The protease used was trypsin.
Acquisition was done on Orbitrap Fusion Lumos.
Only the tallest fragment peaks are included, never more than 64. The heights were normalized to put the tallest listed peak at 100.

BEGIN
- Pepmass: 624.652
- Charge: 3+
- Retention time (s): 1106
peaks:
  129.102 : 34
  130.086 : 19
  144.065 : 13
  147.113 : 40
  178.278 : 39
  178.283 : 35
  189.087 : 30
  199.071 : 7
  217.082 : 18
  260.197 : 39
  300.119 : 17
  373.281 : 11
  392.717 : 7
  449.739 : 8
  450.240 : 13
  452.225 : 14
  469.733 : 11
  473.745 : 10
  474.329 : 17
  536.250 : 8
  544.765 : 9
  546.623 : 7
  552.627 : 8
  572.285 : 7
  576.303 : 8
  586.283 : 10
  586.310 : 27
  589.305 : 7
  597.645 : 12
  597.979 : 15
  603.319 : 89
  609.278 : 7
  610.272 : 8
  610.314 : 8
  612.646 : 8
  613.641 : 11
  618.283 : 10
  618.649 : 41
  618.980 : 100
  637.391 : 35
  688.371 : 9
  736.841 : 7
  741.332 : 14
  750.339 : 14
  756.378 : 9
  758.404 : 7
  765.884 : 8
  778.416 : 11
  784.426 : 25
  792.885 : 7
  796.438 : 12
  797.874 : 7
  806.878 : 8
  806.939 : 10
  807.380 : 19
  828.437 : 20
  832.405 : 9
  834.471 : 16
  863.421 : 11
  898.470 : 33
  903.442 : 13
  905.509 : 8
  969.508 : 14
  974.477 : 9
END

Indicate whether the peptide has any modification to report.
Yes, as follows: oxidation on M11.

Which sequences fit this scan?
DTTKKEEAANM[Oxidation]YTILK - near certain, 99%

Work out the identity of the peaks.
prec-NH3+++ 618.980
prec-CH4SO+++ 603.319
prec-H2O+++ 618.649
y(1) 147.113
y(2) 260.197
y(5) 637.391
y(1)-H2O 129.102
y(7) 898.470
a(2) 189.087
y(15)+++ 586.310
y(6) 784.426
y(14)++ 828.437
y(1)-NH3 130.086
b(2) 217.082
b(3)-H2O 300.119
y(4) 474.329
y(7)-CH4SO 834.471
y(8) 969.508
b(13)++ 750.339
b(13)-H2O++ 741.332
b(8)++ 452.225
b(8) 903.442
y(14)-CH4SO++ 796.438
y(3) 373.281
b(15)++ 863.421
b(11)++ 618.283
b(9) 974.477
b(7) 832.405
b(10)++ 544.765
y(7)++ 449.739
b(14)++ 806.878
b(10)-NH3++ 536.250
y(8)-CH4SO 905.509
y(14)+++ 552.627
b(14)-H2O++ 797.874
y(6)++ 392.717
b(2)-H2O 199.071
b(11)-H2O++ 609.278